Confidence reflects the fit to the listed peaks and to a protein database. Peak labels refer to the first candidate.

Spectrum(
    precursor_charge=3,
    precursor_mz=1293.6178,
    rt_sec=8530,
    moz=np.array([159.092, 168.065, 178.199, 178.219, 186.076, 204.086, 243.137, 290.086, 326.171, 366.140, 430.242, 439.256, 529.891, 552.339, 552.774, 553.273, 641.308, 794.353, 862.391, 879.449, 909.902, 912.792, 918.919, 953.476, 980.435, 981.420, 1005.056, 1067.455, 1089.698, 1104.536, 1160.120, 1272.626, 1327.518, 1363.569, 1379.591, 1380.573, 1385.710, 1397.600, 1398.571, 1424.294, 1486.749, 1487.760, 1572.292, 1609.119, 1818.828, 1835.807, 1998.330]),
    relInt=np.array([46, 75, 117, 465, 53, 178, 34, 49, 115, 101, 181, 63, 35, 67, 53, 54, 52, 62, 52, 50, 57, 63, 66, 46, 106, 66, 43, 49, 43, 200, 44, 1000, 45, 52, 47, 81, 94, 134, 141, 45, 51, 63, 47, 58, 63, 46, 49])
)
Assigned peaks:
m/z 430.242: y4+
m/z 1104.536: y10+
m/z 552.774: y10++
m/z 1272.626: y12+
m/z 1385.710: y13+
m/z 1486.749: y14+
m/z 794.353: b7+
m/z 980.435: b8+
m/z 1067.455: b9+
m/z 1835.807: b17+
m/z 1818.828: b17-NH3+
m/z 909.902: b17-NH3++
m/z 326.171: int PVE
m/z 439.256: int PVEL
m/z 552.339: int PVELI
m/z 159.092: imm(W)
m/z 553.273: y10++ isotope
m/z 1487.760: y14+ isotope
Candidates: {"LHDNENAWSGDSAPVELILSDETLPAPEFTAEPASR": "probable, 90%"}
Modified residues: none | Elemental formula: C169H256N44O61 | Theoretical neutral mass: 3877.8283 Da | Precursor mass error: +0.9 ppm

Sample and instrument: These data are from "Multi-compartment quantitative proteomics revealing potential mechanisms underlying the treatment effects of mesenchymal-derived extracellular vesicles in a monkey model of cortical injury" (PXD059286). Sample origin: Macaca mulatta. The sample: material: depleted plasma; health: cortical injury of primary motor cortex; time: 14 days after injury (before second infusion). Digest: trypsin. Fragmentation was carried out by HCD, with Orbitrap Fusion Lumos as the instrument.